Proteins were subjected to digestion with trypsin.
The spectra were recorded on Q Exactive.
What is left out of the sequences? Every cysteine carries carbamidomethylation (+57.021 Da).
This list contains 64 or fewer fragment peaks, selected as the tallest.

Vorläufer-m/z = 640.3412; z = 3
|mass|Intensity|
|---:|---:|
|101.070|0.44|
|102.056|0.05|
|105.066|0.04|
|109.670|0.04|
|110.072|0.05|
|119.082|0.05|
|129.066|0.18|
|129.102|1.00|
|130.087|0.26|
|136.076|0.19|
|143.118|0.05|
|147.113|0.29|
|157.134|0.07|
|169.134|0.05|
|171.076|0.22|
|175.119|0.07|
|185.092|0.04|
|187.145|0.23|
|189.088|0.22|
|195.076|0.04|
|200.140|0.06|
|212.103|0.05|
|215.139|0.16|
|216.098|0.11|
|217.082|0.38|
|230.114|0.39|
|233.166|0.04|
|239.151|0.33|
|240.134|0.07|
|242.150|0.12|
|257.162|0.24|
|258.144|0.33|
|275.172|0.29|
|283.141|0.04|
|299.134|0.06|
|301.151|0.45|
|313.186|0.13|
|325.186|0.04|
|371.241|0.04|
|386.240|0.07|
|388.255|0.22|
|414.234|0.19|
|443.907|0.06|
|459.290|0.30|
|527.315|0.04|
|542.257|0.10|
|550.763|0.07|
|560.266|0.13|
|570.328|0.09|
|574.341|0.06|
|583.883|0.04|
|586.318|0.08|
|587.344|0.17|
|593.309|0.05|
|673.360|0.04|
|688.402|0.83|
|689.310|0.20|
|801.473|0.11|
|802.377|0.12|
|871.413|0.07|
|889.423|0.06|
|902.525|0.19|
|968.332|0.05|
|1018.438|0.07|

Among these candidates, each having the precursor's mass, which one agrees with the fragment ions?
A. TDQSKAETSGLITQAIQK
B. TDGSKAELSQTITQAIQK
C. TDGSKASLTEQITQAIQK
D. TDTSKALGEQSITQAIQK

TDGSKAELSQTITQAIQK, option B. Matching b and y ions: 9 for A, 12 for B, 9 for C and 8 for D.

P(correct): 0.99
Peak labels: 129.10 -> y1-H2O; 688.40 -> y6; 301.15 -> internal-TQA; 101.07 -> immonium Q; 230.11 -> internal-QT; 217.08 -> b2; 258.14 -> y2-NH3; 459.29 -> y4; 275.17 -> y2; 147.11 -> y1; 130.09 -> y1-NH3; 257.16 -> y2-H2O; 187.15 -> internal-TI-CO; 388.26 -> y3; 189.09 -> a2; 689.31 -> b7; 414.23 -> internal-ITQA; 902.53 -> y8; 587.34 -> y5; 215.14 -> internal-TI; 560.27 -> b6; 313.19 -> internal-QAI; 242.15 -> internal-IQ; 801.47 -> y7; 216.10 -> internal-SQ; 542.26 -> b6-H2O; 570.33 -> y5-NH3; 550.76 -> b11-H2O^2; 871.41 -> b9-H2O; 200.14 -> internal-KA; 889.42 -> b9; 102.06 -> immonium E; 212.10 -> internal-QT-H2O; 283.14 -> internal-TQA-H2O